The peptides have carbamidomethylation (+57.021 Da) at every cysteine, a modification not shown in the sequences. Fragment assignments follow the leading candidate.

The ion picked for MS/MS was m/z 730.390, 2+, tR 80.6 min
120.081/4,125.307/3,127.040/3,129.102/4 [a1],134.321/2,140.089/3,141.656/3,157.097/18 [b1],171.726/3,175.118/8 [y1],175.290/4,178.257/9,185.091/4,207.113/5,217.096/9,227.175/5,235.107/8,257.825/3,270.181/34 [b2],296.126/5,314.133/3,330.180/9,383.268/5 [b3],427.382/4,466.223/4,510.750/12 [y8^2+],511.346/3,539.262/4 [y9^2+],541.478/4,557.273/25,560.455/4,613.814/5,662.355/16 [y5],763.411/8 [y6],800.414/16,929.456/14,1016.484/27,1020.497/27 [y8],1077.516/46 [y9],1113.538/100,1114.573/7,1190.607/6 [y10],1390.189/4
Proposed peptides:
1. (carb)-LLLGPCTPVQYR (0.90)
Calculated monoisotopic mass: 1458.7653 Da
Cleavages seen: 7 of 11
Taxon: Mus musculus
Neutral mass: 1458.765 Da
Residues the ladder does not order: P5-C6, P8-Y11

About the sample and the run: Source organism: Mus musculus. Experimental condition: material: kidney; time: adult; extract: 80S ribosome (monosome) proteins. Enzyme: trypsin. The peptide ions were fragmented by HCD; the mass spectrometer was Orbitrap Fusion Lumos.